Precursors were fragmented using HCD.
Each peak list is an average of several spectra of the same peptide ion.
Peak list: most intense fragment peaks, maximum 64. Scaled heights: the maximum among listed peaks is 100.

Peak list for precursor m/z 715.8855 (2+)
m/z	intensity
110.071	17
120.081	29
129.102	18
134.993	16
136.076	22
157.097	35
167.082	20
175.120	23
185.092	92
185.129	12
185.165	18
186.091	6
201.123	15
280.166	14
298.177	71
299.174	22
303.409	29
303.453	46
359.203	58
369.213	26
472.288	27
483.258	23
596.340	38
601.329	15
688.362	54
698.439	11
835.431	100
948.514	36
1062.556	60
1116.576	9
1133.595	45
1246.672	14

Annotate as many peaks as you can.
175.120	y1 +R
359.203	y3 +PS
472.288	y4 +L
601.329	y5 +E
688.362	y6 +S
835.431	y7 +F
948.514	y8 +L
1062.556	y9 +N
1133.595	y10 +A
1246.672	y11 +L
185.092	b2 +[+42.0106]-AA
298.177	b3 +L
369.213	b4 +A
483.258	b5 +N
596.340	b6 +L
1116.576	y10-NH3
167.082	b2-H2O
280.166	b3-H2O
157.097	a2
185.129	internal-AL
186.091	internal-AN
299.174	internal-LAN
120.081	immonium F

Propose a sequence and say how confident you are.
1) [+42.0106]-AALANLFSELPSR, 99%

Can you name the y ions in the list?
y1, y3, y4, y5, y6, y7, y8, y9, y10 and y11.

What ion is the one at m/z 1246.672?
The ion at m/z 1246.672 is y11, corresponding to the last 11 residues (LANLFSELPSR), charge 1+.